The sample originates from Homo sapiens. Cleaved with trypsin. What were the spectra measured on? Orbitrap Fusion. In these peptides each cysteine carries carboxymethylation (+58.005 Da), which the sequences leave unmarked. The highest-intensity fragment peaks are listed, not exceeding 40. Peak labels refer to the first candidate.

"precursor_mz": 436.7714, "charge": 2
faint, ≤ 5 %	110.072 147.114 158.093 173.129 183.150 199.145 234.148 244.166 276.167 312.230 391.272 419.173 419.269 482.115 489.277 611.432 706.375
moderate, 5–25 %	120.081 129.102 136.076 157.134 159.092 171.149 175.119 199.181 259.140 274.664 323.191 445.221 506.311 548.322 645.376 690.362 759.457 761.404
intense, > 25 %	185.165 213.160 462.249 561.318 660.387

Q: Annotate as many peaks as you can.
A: 175.119 y1 +R; 276.167 y2 +T; 462.249 y3 +W; 561.318 y4 +V; 660.387 y5 +V; 759.457 y6 +V; 213.160 b2 +LV; 312.230 b3 +V; 158.093 y1-NH3; 259.140 y2-NH3; 445.221 y3-NH3; 185.165 a2; 171.149 int VV-CO; 199.145 int VV; 159.092 immonium W

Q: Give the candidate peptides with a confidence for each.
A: LVVVWTR
P(correct): 0.99
Runners-up: none in contention